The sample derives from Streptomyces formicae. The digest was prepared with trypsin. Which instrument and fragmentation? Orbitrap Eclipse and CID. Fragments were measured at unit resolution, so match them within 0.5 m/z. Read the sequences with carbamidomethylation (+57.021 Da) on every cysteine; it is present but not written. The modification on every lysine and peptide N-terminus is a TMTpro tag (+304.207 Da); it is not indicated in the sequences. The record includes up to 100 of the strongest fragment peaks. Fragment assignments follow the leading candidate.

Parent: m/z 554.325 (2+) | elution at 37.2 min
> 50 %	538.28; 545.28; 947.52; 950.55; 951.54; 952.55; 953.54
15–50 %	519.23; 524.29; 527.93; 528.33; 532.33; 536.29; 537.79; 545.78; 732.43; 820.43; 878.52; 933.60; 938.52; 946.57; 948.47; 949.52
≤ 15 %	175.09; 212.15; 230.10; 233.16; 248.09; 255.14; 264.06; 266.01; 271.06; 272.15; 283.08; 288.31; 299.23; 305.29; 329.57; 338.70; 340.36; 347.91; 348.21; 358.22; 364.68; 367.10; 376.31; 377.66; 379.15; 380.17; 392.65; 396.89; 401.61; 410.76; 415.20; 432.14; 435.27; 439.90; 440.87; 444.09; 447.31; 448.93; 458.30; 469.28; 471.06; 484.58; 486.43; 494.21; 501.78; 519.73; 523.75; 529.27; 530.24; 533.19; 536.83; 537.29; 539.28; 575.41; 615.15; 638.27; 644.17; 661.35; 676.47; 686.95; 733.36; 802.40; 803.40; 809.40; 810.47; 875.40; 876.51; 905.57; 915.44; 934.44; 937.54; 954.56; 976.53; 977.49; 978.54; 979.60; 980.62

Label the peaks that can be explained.
175.09 y1; 288.31 y2; 661.35 y6; 732.43 y7; 376.31 b1; 447.31 b2; 575.41 b3; 676.47 b4; 820.43 b6; 933.60 b7; 802.40 b6-H2O; 915.44 b7-H2O; 348.21 a1; 905.57 a7; 545.28 parent-H2O++; 934.44 b7 isotope

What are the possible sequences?
AAQTGSLR (confidence 99%)

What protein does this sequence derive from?
AAA+ ATPase domain-containing protein (KY5_5107c, A0A291QFB1), residues 937 to 944.

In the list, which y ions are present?
y1, y2, y6 and y7.

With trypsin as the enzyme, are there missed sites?
Zero.